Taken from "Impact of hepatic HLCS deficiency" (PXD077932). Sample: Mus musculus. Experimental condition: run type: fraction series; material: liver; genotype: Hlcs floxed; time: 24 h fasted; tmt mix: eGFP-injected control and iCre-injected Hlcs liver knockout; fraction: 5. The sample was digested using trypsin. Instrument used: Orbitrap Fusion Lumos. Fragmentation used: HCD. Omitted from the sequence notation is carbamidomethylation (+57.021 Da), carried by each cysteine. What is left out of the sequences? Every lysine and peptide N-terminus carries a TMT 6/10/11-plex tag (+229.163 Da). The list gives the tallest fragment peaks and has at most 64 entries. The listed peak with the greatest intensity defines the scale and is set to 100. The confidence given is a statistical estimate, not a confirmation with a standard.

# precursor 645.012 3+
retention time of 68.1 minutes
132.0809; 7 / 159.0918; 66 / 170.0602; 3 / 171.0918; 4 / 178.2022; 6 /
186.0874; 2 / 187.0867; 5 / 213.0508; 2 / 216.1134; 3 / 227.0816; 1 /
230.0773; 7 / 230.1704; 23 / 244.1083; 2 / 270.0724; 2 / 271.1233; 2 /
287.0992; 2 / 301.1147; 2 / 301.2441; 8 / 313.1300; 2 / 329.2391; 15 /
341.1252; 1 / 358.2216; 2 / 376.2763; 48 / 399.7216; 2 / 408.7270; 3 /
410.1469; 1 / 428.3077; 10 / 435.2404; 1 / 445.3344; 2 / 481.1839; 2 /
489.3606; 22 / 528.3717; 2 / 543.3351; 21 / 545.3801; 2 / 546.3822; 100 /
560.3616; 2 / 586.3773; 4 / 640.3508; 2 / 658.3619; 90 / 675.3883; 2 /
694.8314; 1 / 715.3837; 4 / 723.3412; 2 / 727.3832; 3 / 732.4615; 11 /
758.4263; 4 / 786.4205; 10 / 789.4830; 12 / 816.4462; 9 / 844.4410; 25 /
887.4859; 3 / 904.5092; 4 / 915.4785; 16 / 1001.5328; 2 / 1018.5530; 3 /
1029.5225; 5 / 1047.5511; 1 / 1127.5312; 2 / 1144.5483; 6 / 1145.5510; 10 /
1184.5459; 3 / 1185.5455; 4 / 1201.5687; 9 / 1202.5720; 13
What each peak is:
* 376.2763 = y1
* 489.3606 = y2
* 546.3822 = y3
* 732.4615 = y4
* 789.4830 = y5
* 904.5092 = y6
* 1018.5530 = y7
* 329.2391 = b1
* 428.3077 = b2
* 543.3351 = b3
* 658.3619 = b4
* 844.4410 = b5
* 915.4785 = b6
* 1029.5225 = b7
* 1144.5483 = b8
* 1201.5687 = b9
* 528.3717 = y3-H2O
* 358.2216 = y4-NH3²⁺
* 887.4859 = y6-NH3
* 1001.5328 = y7-NH3
* 640.3508 = b4-H2O
* 1127.5312 = b8-NH3
* 1184.5459 = b9-NH3
* 301.2441 = a1
* 816.4462 = a5
* 186.0874 = AN internal
* 216.1134 = GW-CO internal
* 230.0773 = ND internal
* 244.1083 = GW internal
* 287.0992 = NDG internal
* 301.1147 = AND internal
* 159.0918 = imm W
* 230.1704 = cleaved tag
* 1185.5455 = b9-NH3 M+1
Proposed sequence: VVDDWANDGWGLK (almost certain, 99%)
Modifications: only the fixed ones | Chemical formula: C83[13C]8H135N19[15N]2O25 | Theoretical neutral mass: 1932.0147 Da | Matched intensity: 84% | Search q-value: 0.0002 | Protein's organism: Mus musculus | Order taken from the database: none